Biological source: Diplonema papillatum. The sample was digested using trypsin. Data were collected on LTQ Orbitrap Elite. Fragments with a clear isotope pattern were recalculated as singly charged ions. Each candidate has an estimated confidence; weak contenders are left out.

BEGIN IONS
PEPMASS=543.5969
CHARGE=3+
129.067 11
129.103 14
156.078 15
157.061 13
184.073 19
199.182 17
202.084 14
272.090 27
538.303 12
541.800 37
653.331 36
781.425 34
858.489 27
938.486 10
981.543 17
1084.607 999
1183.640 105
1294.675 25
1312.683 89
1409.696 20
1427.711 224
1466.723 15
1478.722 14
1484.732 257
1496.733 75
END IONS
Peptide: (+57.02)-SGDETTSLKDYVTR
How sure: highly likely, 85%
Runners-up: something unlisted [less likely, 15%]
Calculated monoisotopic mass: 1627.7689 Da
Precursor mass error: -0.0 ppm
Intensity explained: 43%
Bond coverage: 9 of 13
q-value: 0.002
Neutral mass: 1627.769 Da
Explained peaks: 1484.732 y13; 1427.711 y12; 1183.640 y10; 1312.683 y11; 541.800 y9++; 653.331 y5; 781.425 y6; 1294.675 y11-H2O; 1409.696 y12-H2O; 184.073 b2-H2O; 981.543 y8; 1466.723 y13-H2O; 202.084 b2; 538.303 y4